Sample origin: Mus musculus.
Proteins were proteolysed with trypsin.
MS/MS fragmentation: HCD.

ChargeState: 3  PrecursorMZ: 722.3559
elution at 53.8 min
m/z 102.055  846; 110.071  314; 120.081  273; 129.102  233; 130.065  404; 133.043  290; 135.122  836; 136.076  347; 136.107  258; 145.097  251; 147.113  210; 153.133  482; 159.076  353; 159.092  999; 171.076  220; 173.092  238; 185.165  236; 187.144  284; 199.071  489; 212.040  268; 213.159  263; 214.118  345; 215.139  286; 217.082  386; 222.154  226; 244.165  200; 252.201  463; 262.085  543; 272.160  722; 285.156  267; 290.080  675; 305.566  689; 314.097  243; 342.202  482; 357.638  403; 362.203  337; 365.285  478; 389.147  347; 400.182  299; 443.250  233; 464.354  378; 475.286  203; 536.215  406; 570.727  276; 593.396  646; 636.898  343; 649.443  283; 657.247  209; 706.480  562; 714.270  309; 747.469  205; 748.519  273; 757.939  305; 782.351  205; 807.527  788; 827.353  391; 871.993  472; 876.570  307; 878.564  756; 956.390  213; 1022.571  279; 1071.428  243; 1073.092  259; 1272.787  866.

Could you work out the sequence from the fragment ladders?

Precursor record: m/z 722.3559 | charge 3+ | neutral mass 2164.046 Da.

The y ions, taken from the C-terminus, build up from water plus a proton (19.018):
y1 153.133: +134.115 = K(+6.02)
y2 252.201: +99.068 = V
y3 365.285: +113.084 = L/I
y4 464.354: +99.069 = V
y5 593.396: +129.042 = E
y6 706.480: +113.084 = L/I
y7 807.527: +101.047 = T
y8 878.564: +71.037 = A
Last y ion to MH+: 1286.49 = an unresolved gap

The b series is read from the N-terminus and starts from a proton (1.007):
b2 290.080: +289.073 = possibly C(+57.02) + E (order not shown)
b3 389.147: +99.067 = V
b5 657.247: +268.100 = possibly H + M (order not shown)
b6 714.270: +57.023 = G
b7 827.353: +113.083 = L/I
b8 956.390: +129.037 = E
b9 1071.428: +115.038 = D

The complement of y 878.564 lies 216.07 from b 1071.428: possibly D + T, or E + S (order not shown)

The steps fix {289.073}V{268.100}GLED{216.07}ATLEVLVK[+6.0201], where a mass stands for residues that they leave open. Each L may be isoleucine.

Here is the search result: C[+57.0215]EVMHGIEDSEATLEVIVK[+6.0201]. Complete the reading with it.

289.073 Da is C[+57.0215]E, whose residues add up to 289.073.
268.100 Da is MH, whose residues add up to 268.099.
216.07 Da is SE, whose residues add up to 216.075.
The peptide's calculated mass is 2164.049 Da.

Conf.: 0.99
Fragment assignments:
  102.06 Imm-E
  110.07 Imm-H
  133.04 a1
  135.12 y1-H2O
  136.11 y1-NH3
  153.13 y1
  252.20 y2
  262.09 a2
  290.08 b2
  342.20 internal-LEV
  357.64 b6 2+
  365.29 y3
  389.15 b3
  443.25 internal-TLEV
  464.35 y4
  536.22 b9 2+
  570.73 b10-H2O 2+
  593.40 y5
  657.25 b5
  706.48 y6
  714.27 b6
  807.53 y7
  827.35 b7
  878.56 y8
  956.39 b8
  1071.43 b9